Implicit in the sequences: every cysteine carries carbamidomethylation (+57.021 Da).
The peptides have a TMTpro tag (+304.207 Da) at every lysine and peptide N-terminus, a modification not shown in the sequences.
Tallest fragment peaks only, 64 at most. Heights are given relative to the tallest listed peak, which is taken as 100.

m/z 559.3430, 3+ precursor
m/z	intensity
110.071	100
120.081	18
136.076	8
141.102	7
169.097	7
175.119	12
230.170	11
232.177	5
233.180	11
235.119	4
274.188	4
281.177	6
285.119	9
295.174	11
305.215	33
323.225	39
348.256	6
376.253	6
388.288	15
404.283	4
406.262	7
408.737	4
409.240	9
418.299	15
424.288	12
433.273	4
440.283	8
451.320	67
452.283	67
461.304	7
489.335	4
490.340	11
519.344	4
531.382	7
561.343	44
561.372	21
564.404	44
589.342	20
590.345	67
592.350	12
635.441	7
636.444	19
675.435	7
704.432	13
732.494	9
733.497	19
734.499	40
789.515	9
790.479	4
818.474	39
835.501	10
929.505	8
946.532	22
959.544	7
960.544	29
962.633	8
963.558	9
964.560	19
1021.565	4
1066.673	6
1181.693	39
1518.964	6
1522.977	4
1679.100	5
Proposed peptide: FHINQPALK - 99%
Modifications: only the fixed ones | Monoisotopic mass: 1675.0067 Da | Error: +0.3 ppm | Explained intensity: 40% | Bonds covered: 7 of 8 | Source protein: Outer mitochondrial transmembrane helix translocase (Atad1, Q505J9) | Order not fixed by the main ion series: I3-N4
Fragment assignments:
110.071	immonium H
120.081	immonium F
295.174	b2++
305.215	intact tag
408.737	b4++
424.288	a1
451.320	y1
452.283	b1
561.343	a2
564.404	y2
589.342	b2
635.441	y3
732.494	y4

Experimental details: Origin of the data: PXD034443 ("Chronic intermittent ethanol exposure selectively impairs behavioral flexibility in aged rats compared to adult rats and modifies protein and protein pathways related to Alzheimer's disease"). The material is from Rattus norvegicus. Recorded for this sample: material: hippocampus; time: aged (70 weeks old at start); tmt mix: ethanol gavage and water gavage rats; fraction: 5. Digestion enzyme: trypsin. Analysis was carried out on Q Exactive HF.